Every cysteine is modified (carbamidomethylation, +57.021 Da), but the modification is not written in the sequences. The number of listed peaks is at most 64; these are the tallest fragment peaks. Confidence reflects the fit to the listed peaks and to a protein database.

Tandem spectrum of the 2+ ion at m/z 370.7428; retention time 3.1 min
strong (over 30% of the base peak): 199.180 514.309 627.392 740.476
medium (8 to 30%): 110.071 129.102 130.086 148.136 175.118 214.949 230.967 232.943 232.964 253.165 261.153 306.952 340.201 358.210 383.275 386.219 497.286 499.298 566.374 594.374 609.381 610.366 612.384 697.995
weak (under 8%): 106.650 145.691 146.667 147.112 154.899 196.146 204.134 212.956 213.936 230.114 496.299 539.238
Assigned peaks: 147.112: y(1) +K | 204.134: y(2) +G | 261.153: y(3) +G | 358.210: y(4) +P | 514.309: y(5) +R | 627.392: y(6) +L | 383.275: b(3) +LLR | 594.374: b(6) +PGG | 129.102: y(1)-18 | 130.086: y(1)-17 | 497.286: y(5)-17 | 610.366: y(6)-17 | 199.180: a(2) | 566.374: a(6) | 740.476: prec
Leading candidate: LLRPGGK - 85%; LIRPGGK - 15%
Elemental formula: C33H61N11O8
Theoretical neutral mass: 739.4705 Da
Error: +0.8 ppm
Precursor neutral mass: 739.471 Da

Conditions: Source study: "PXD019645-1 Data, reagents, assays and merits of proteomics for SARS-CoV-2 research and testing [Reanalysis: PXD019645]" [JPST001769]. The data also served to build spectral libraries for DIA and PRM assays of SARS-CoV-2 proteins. Enzyme used for proteolysis: trypsin. Run on Orbitrap Fusion Lumos.